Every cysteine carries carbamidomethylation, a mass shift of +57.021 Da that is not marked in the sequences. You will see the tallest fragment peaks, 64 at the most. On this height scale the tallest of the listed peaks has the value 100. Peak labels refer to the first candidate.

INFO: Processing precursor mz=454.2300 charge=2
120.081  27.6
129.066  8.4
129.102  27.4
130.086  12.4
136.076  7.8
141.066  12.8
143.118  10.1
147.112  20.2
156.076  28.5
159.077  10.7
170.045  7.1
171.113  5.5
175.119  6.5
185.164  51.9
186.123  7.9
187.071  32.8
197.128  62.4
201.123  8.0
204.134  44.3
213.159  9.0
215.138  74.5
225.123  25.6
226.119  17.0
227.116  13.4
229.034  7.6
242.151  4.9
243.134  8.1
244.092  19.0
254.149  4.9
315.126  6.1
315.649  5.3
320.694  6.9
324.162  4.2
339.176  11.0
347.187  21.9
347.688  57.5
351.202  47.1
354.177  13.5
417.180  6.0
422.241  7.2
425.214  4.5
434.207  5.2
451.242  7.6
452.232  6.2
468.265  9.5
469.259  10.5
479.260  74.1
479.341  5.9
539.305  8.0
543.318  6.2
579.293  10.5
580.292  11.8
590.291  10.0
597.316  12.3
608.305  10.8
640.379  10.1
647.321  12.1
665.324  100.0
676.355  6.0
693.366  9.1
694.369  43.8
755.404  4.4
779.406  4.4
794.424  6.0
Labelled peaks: {"147.112": "y(1) +K", "204.134": "y(2) +G", "351.202": "y(3) +F", "422.241": "y(4) +A", "479.260": "y(5) +G", "608.305": "y(6) +E", "665.324": "y(7) +G", "243.134": "b(2) +EL", "129.102": "y(1)-H2O", "130.086": "y(1)-NH3", "186.123": "y(2)-H2O", "590.291": "y(6)-H2O", "324.162": "y(7)-H2O(2+)", "225.123": "b(2)-H2O", "215.138": "a(2)", "129.066": "int(GA)", "143.118": "int(LG-CO)", "159.077": "int(GE-CO)", "171.113": "int(LG)", "187.071": "int(GE)", "244.092": "int(GEG)", "120.081": "F immonium"}
Best match: ELGEGAFGK
Conf.: almost certain, 99%
Modifications: none
Monoisotopic mass: 906.4447 Da
Bond coverage: 7 of 8
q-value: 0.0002
Stretches of unproven order: E1-L2

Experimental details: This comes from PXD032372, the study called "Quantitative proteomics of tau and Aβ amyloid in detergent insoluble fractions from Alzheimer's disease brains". Sample source (organism): Homo sapiens. Sample conditions: material: frontal cortex; clinical group: Alzheimer's disease. Proteolysis was carried out with trypsin. MS/MS on Orbitrap Eclipse, fragmentation by HCD.